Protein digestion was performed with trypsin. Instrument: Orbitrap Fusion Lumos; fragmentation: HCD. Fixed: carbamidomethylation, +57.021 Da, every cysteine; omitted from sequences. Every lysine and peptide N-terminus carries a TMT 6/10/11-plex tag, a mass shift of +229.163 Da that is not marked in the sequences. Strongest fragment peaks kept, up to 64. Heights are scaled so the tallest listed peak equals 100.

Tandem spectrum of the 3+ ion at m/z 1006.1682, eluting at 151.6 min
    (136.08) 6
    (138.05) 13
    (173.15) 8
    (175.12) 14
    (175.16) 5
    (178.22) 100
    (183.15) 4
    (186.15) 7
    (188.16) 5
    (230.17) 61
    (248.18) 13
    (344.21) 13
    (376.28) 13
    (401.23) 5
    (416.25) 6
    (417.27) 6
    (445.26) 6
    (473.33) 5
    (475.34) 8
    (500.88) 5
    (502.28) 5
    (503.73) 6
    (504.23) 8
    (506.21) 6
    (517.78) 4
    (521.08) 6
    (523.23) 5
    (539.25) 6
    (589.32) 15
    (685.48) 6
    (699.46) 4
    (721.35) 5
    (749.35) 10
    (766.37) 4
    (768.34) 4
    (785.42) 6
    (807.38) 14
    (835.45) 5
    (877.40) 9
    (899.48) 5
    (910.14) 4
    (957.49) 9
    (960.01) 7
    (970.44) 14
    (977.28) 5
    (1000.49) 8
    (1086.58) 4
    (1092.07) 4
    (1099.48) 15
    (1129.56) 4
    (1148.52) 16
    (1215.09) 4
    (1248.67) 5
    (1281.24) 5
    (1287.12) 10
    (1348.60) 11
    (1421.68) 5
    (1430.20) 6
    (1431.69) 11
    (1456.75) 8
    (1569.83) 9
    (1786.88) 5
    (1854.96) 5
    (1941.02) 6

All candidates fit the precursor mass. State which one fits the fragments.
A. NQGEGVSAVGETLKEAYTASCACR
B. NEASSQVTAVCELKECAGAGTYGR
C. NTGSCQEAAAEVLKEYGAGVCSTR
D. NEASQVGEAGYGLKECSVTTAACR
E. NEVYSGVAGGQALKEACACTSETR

Candidate C, NTGSCQEAAAEVLKEYGAGVCSTR.

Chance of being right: 99%
Annotated peaks: y1 (175.12); y4 (523.23); y8 (807.38); y9 (970.44); y10 (1099.48); y11 (1456.75); y12 (1569.83); y12²⁺ (785.42); y14²⁺ (899.48); b1 (344.21); b2 (445.26); b3 (502.28); b4 (589.32); b5 (749.35); b6 (877.40); b9 (1148.52); b11 (1348.60); y4-NH3 (506.21); a2 (417.27); a5 (721.35); parent-NH3³⁺ (1000.49); int EVLK (699.46); imm. Y (136.08); tag ion (230.17)